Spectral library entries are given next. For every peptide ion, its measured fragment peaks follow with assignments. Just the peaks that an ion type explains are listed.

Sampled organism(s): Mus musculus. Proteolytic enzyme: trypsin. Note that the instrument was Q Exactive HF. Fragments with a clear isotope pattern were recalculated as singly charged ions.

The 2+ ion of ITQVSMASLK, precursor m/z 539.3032
147.113 31 y1
187.144 66 a2
197.129 33 b2-H2O
215.139 34 b2
325.187 29 b3-H2O
347.229 26 y3
418.266 18 y4
549.308 23 y5
636.339 100 y6
735.406 77 y7
845.452 48 y8-H2O
846.443 30 y8-NH3
863.467 87 y8
964.513 33 y9
Posterior probability: 99%

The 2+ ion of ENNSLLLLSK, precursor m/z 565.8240
147.113 14 y1
226.082 38 b2-H2O
229.093 13 int NN
234.145 99 y2
314.206 16 int SLL
347.228 68 y3
427.158 25 b4-H2O
460.313 43 y4
573.398 100 y5
686.481 57 y6
887.552 21 y8
Posterior probability: 99%

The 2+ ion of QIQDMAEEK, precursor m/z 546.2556
147.113 33 y1
214.155 73 a2
224.140 28 b2-H2O
225.124 24 b2-NH3
242.150 24 b2
244.093 21 int QD
258.145 42 y2-H2O
276.156 44 y2
352.198 9 b3-H2O
353.183 27 b3-NH3
387.188 37 y3-H2O
405.198 17 y3
467.225 26 b4-H2O
468.208 25 b4-NH3
476.236 63 y4
598.267 7 b5-H2O
607.276 65 y5
669.302 9 b6-H2O
722.306 100 y6
798.347 32 b7-H2O
832.354 37 y7-H2O
833.336 80 y7-NH3
850.361 91 y7
927.390 9 b8-H2O
Posterior probability: 99%

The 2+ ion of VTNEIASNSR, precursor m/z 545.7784
173.128 13 a2
216.098 9 int TN
244.093 6 int NE
315.168 8 b3
463.228 18 y4
534.265 100 y5
647.350 47 y6
776.391 14 y7
890.428 59 y8
Posterior probability: 99%